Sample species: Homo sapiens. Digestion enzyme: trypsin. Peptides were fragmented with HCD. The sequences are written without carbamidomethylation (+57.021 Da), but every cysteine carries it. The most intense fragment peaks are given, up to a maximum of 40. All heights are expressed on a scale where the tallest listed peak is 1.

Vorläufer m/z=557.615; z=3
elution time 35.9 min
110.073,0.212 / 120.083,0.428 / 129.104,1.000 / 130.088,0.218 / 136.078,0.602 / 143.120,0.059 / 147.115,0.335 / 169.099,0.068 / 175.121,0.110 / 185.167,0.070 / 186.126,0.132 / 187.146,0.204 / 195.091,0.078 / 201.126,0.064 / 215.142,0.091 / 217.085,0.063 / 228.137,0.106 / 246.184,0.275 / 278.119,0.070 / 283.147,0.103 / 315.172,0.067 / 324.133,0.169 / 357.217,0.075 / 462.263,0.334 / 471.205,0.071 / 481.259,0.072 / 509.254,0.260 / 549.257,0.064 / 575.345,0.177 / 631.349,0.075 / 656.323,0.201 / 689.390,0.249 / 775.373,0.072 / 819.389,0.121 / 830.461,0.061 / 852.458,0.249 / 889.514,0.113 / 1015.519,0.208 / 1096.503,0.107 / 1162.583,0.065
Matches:
- GKEGHFYYNISEVK | 99%
PTMs: none
Elemental formula: C77H111N19O23
Monoisotopic mass: 1669.8100 Da
From protein: Phospholipid transfer protein (PLTP, P55058)
Taxon: Homo sapiens
Residues whose order the peaks leave open: G1-K2, G4-H5, S11-E12
What each peak is: y1-H2O at 129.104, imm. Y at 136.078, imm. F at 120.083, y1 at 147.115, y4 at 462.263, y2 at 246.184, b5 at 509.254, y6 at 689.390, y7 at 852.458, y1-NH3 at 130.088, imm. H at 110.073, y8 at 1015.519, b6 at 656.323, y5 at 575.345, int EGH at 324.133, b2 at 186.126, b7 at 819.389, b9 at 1096.503, int NI at 228.137, int GH at 195.091, y3-H2O at 357.217, a5 at 481.259, int EGHF at 471.205, int YN at 278.119, b2-NH3 at 169.099, b3 at 315.172, y9 at 1162.583, int IS at 201.126, int SE at 217.085